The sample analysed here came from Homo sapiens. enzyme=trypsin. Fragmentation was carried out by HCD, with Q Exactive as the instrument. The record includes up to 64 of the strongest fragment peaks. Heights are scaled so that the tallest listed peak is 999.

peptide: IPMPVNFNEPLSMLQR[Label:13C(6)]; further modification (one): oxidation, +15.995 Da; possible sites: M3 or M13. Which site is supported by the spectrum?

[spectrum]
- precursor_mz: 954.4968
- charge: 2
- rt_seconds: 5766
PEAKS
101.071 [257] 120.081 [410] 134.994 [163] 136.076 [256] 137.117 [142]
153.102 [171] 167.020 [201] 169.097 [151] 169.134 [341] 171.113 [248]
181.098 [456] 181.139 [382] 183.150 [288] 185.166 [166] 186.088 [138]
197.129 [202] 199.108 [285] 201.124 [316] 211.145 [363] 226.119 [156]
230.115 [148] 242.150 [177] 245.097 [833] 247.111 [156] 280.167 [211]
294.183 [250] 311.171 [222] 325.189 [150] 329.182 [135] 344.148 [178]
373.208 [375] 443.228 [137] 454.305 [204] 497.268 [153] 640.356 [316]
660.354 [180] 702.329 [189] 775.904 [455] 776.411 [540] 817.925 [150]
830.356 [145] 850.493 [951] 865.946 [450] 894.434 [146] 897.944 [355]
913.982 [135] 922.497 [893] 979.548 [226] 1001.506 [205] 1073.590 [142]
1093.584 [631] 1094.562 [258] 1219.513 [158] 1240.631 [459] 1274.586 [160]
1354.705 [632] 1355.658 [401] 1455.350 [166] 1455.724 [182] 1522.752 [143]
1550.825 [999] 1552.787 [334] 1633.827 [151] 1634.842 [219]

Fits M3, not M13: y7 at 850.493, y11 at 1354.705 and y13 at 1550.825. The site is M3: IPM[Oxidation]PVNFNEPLSMLQR[Label:13C(6)].

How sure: firm
Assignments: 181.139: y1 +R[Label:13C(6)], 640.356: y5, 850.493: y7 +PL, 979.548: y8 +E, 1093.584: y9 +N, 1240.631: y10 +F, 1354.705: y11 +N, 1550.825: y13 +PV, 775.904: y13 2+, 897.944: y15 2+ +PM[Oxidation], 211.145: b2 +IP, 1355.658: b12, 294.183: b3-CH4SO, 183.150: a2, 922.497: parent-CH4SO 2+, 311.171: int. PVN, 702.329: int. PM[Oxidation]PVNF, 101.071: Q immonium, 120.081: F immonium, 776.411: y13 2+ M+1